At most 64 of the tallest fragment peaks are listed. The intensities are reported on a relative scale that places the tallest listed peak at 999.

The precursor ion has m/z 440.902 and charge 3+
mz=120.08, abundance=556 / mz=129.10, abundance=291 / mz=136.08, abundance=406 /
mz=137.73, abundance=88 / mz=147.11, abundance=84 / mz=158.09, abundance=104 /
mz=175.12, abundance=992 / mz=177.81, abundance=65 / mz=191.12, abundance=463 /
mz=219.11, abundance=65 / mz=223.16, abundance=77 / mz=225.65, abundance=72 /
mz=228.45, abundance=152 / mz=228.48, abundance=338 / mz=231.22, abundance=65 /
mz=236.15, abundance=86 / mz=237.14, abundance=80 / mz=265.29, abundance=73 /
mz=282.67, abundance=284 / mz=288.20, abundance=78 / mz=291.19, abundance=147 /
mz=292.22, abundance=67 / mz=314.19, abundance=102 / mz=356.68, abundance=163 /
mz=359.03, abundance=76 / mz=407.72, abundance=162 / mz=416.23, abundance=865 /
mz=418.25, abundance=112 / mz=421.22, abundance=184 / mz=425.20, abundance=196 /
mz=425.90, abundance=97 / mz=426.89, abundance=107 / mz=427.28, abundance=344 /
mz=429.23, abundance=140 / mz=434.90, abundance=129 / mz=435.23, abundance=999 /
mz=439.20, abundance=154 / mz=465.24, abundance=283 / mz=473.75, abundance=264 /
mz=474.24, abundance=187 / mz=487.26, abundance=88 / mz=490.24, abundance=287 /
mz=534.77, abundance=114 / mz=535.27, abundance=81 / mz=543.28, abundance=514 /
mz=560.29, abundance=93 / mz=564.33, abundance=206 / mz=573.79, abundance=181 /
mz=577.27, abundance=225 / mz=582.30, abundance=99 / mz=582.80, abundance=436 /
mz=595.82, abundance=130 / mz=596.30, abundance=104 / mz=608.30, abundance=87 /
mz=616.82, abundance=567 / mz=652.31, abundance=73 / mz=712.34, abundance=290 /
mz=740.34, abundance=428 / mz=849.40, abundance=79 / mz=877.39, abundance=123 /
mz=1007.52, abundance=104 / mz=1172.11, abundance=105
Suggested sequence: AFRDSYHLRR
Confidence in the match: 99%
Formula: C58H89N21O15 | Calculated monoisotopic mass: 1319.6847 Da | Share of listed intensity explained: 68% | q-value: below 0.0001 | Source protein: Vascular endothelial zinc finger 1 (VEZF1, Q14119) | Residues whose order the peaks leave open: A1-F2, L8-R9
Assignments: 120.08 [Imm-F], 136.08 [Imm-Y], 158.09 [y1-NH3], 175.12 [y1], 191.12 [a2], 219.11 [b2], 282.67 [y4-NH3^2], 291.19 [y4^2], 314.19 [y2-NH3], 407.72 [y6-NH3^2], 416.23 [y6^2], 427.28 [y3-NH3], 434.90 [p-H2O^3], 435.23 [p-NH3^3], 439.20 [b7^2], 465.24 [y7-NH3^2], 473.75 [y7^2], 490.24 [b4], 543.28 [y8-NH3^2], 564.33 [y4-NH3], 573.79 [b9^2], 577.27 [b5], 616.82 [y9-NH3^2], 712.34 [a6], 740.34 [b6], 849.40 [a7], 877.39 [b7]

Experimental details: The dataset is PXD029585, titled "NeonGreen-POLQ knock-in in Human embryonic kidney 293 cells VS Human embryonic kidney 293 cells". The specimen is from Homo sapiens. Pull-down of endogenously NeonGreen-tagged DNA polymerase theta (Polθ) from nuclear extracts of HEK-293T knock-in cells to identify its binding partners, compared with the same beads incubated in extracts of untagged parental HEK cells. The study addresses how Polθ repairs DNA double-strand breaks in mitosis and interacts with homologous recombination proteins; three independent experiments were analysed. The sample: strain: HEK-293T; material: nuclear extract; extract: mNeonGreen-Trap immunoprecipitation. The proteins were cleaved with trypsin. Run on Orbitrap Exploris 480, fragmented with HCD.